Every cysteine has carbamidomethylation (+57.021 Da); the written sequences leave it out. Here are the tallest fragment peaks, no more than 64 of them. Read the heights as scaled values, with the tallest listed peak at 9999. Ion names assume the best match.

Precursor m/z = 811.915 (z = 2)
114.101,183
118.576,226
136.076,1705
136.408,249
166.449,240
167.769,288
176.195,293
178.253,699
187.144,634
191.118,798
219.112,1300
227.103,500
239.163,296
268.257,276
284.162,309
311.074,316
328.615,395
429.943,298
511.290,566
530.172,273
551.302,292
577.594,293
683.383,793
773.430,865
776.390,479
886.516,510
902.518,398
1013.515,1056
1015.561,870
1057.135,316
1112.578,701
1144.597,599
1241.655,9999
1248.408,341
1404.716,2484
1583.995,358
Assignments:
- y7, 773.430
- y8, 886.516
- y9, 1015.561
- y10, 1144.597
- y11, 1241.655
- y12, 1404.716
- y13 2+, 776.390
- b2, 219.112
- a2, 191.118
- int. PE, 227.103
- imm. Y, 136.076
What it could be: {"AFYPEEISSMVLTK(+8.01)": "confident, 99%"}
PTMs: a heavy SILAC label on K14
Calculated mass: 1621.8153 Da
Share of listed intensity explained: 67%
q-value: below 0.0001
Residues the ladder does not order: S8-K14

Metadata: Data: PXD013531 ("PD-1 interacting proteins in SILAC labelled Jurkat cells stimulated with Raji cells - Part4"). This sample is of Homo sapiens origin. The sample: strain: Jurkat T cells with heavy-labelled Raji B cells; material: PD-1-OST affinity-purified complexes from cell lysate; extract: Strep-Tactin affinity purification. The protease here was trypsin. Spectra from Orbitrap Fusion Lumos. Fragment peaks have been charge-reduced to 1+ wherever their charge could be determined.